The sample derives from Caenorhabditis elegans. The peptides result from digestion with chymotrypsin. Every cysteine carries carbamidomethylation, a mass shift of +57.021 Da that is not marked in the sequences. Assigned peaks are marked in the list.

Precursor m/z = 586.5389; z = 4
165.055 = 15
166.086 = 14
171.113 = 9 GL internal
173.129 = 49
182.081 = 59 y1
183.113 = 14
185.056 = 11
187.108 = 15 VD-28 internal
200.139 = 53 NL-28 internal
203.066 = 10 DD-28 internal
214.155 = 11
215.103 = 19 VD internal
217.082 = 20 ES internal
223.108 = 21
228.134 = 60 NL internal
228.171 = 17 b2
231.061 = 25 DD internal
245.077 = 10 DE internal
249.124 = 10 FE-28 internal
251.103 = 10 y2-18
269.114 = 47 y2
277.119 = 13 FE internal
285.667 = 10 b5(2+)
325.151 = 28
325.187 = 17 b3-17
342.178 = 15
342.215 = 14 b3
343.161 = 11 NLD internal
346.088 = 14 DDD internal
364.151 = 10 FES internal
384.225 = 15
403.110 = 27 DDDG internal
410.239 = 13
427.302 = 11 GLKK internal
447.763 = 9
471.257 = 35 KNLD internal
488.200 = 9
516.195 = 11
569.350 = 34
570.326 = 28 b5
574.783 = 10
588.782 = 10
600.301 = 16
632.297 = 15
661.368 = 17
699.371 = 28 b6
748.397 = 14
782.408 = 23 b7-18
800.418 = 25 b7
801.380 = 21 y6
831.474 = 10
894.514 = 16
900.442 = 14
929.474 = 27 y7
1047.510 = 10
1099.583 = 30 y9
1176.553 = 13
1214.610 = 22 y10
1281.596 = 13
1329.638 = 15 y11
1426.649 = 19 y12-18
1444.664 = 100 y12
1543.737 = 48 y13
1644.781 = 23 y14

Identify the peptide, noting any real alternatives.
1) VKNLDETVDDDGLKKQFESY, probability 99%

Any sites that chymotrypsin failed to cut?
n = 3; after L4, L13 and F17.